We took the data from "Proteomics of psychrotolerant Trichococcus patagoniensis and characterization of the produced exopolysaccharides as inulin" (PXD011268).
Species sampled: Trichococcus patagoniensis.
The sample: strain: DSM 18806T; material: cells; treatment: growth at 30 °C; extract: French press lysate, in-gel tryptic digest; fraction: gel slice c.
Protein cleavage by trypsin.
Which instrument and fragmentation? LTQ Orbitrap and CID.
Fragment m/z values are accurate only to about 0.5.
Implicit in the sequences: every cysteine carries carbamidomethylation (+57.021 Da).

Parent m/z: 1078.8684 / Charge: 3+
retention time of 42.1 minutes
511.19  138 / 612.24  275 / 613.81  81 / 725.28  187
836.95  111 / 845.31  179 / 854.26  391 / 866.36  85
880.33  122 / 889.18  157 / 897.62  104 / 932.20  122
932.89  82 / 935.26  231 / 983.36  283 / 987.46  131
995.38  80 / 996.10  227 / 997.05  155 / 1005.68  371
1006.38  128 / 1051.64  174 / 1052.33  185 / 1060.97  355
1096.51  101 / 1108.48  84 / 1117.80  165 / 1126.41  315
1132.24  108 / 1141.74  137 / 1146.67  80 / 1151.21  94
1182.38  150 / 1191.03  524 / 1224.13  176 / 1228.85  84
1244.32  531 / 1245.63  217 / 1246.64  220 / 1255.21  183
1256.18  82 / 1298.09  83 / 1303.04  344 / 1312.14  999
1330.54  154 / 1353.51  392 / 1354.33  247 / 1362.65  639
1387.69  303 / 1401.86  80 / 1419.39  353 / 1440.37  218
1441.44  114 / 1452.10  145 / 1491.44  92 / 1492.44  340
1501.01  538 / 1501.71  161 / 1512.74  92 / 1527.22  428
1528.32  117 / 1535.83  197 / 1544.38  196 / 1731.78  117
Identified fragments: y4 (511.19), y5 (612.24), y6 (725.28), y7 (854.26), y8 (983.36), y9 (1096.51), y11 (1353.51), y15 (1731.78), y15 2+ (866.36), y18 2+ (996.10), y19 2+ (1052.33), y22 2+ (1228.85), y24 2+ (1330.54), y25 2+ (1387.69), y26 2+ (1452.10), b8 (935.26), b19 2+ (1005.68), b21 2+ (1126.41), b22 2+ (1191.03), b24 2+ (1312.14), b25 2+ (1362.65), b26 2+ (1419.39), b27 2+ (1501.01), b16-H2O 2+ (845.31), b20-H2O 2+ (1060.97), b23-H2O 2+ (1246.64), b24-H2O 2+ (1303.04), y28 2+ or b28 2+ (1544.38), y11 isotope (1354.33)
Top hit: FALENGM(+15.99)RPVIGTTGFSSEQLEELTNYSK 0.99
Molecular formula: C141H220N36O49S
Mass error: +8.7 ppm
Share of listed intensity explained: 61%
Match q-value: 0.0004